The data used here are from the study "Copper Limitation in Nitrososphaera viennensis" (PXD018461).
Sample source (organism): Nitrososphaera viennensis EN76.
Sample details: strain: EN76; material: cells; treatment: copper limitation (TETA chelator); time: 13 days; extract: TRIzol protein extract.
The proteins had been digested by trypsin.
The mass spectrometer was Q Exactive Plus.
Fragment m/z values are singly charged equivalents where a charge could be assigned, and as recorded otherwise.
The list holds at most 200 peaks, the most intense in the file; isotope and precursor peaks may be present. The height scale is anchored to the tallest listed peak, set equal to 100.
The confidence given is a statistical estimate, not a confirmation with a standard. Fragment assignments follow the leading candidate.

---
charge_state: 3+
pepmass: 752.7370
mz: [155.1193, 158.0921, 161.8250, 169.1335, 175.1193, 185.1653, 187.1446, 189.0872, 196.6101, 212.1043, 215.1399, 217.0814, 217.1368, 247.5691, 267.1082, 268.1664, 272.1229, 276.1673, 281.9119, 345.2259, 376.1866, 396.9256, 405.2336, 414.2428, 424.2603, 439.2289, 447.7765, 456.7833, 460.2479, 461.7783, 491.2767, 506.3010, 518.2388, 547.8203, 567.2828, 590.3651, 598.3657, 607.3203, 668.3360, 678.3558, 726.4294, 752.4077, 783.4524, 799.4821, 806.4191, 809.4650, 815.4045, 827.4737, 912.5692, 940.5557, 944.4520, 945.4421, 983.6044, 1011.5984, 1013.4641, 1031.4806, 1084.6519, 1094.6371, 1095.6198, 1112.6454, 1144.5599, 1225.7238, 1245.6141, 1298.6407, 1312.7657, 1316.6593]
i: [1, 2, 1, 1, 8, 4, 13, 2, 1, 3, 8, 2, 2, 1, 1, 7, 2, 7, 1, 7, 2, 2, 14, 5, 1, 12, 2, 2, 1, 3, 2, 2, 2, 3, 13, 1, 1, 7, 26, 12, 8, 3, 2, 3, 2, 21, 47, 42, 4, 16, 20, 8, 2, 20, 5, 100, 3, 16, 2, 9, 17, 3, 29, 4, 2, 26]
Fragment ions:
- 158.09: y(1)-NH3
- 175.12: y(1)
- 187.14: TL-CO internal
- 189.09: SE-CO internal
- 215.14: TL internal
- 217.08: SE internal
- 276.17: y(2)
- 405.23: b(8)-H2O^2+
- 414.24: b(8)^2+
- 439.23: y(3)
- 461.78: b(9)-H2O^2+
- 506.30: b(10)^2+
- 547.82: b(11)-H2O^2+
- 567.28: y(4)
- 598.37: b(6)
- 668.34: y(5)
- 726.43: b(7)
- 799.48: a(8)
- 809.47: b(8)-H2O
- 815.40: y(6)
- 827.47: b(8)
- 912.57: a(9)
- 940.56: b(9)
- 944.45: y(7)
- 983.60: a(10)
- 1011.60: b(10)
- 1013.46: y(8)-H2O
- 1031.48: y(8)
- 1084.65: a(11)
- 1094.64: b(11)-H2O
- 1095.62: b(11)-NH3
- 1112.65: b(11)
- 1144.56: y(9)
- 1225.72: b(12)
- 1245.61: y(10)
- 1298.64: y(11)-H2O
- 1312.77: b(13)
- 1316.66: y(11)
Candidate peptides: {"IRTLGGQTIATLSEFTQYTR": "near certain, 99%"}
Mods: none | Monoisotopic mass: 2255.1910 Da | Matched intensity: 86% | Protein's organism: Nitrososphaera viennensis | Residues the ladder does not order: I1-G6